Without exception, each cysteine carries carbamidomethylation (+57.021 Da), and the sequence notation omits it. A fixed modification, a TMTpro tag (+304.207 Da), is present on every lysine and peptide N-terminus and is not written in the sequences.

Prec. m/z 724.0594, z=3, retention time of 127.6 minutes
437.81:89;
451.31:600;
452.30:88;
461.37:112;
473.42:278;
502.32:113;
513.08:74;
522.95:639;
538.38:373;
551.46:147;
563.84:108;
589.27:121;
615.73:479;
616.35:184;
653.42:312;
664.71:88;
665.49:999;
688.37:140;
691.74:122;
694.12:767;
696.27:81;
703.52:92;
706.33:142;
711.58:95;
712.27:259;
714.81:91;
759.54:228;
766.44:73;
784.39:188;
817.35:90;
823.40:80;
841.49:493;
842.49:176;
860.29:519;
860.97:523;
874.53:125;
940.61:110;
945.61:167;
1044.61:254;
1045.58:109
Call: DGNLGLAVGEVGMDSK (prob. 0.99)
Modifications: only the fixed ones; Elemental formula: C80[13C]14H158N20[15N]4O31S; Monoisotopic mass: 2169.1597 Da; Share of listed intensity explained: 72%; Backbone bonds with an ion: 10 of 15; Taxon: Homo sapiens; Order not shown by the fragments: D1-L6
Labelled peaks:
- 451.31: y1
- 538.38: y2
- 653.42: y3
- 784.39: y4
- 841.49: y5
- 940.61: y6
- 563.84: y8^2+
- 874.53: b6
- 945.61: b7
- 1044.61: b8
- 522.95: b8^2+
- 551.46: b9^2+
- 615.73: b10^2+
- 665.49: b11^2+
- 694.12: b12^2+
- 759.54: b13^2+
- 860.29: b15^2+
- 766.44: y4-H2O
- 823.40: y5-H2O
- 452.30: y1 M+1
- 842.49: y5 M+1
- 1045.58: b8 M+1

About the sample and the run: Taxonomy: Homo sapiens. The sample: strain: HEK293A; material: cells; extract: streptavidin pulldown of biotinylated proteins; multiplexed conditions: Galphaq(Q209L)-TurboID, Galphaq(wild type)-TurboID, TurboID-CaaX control. Protein digestion was performed with trypsin. Peptides were fragmented with CID and the spectra were recorded on Orbitrap Fusion. Fragment m/z values are accurate only to about 0.5.